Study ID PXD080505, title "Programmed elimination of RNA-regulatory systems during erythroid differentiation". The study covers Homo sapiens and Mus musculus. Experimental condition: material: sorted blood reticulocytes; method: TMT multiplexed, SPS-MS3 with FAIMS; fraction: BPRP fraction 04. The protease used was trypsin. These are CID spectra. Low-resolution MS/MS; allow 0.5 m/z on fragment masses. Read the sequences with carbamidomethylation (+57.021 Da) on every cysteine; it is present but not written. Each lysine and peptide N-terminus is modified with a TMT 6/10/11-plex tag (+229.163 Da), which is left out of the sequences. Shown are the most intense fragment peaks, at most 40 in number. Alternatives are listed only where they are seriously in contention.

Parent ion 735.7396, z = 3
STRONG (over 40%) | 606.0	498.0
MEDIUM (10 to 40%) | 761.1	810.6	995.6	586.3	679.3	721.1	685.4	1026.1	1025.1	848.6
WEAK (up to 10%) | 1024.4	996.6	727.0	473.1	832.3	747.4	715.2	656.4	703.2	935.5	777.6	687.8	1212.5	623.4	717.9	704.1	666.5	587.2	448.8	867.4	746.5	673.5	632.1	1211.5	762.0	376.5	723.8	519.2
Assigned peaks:
  586.3 y3 +LD[-18.0106]K
  685.4 y4 +V
  848.6 y5 +Y
  995.6 y6 +F
  1211.5 y8 +TD
  606.0 b6^2
  679.3 b7^2 +F
  761.1 b8^2 +Y
  810.6 b9^2 +V
  498.0 b4^2 or y6^2
  587.2 y3 iso1
  996.6 y6 iso1
Candidates: {"EKYDTDFYVLD[-18.0106]K": "90%"}
Formula: C95[13C]12H160N17[15N]3O29
Precursor mass error: -0.2 ppm
Matched intensity: 62%
Backbone bonds with an ion: 5 of 11
Organism: Mus musculus
Neutral mass: 2204.197 Da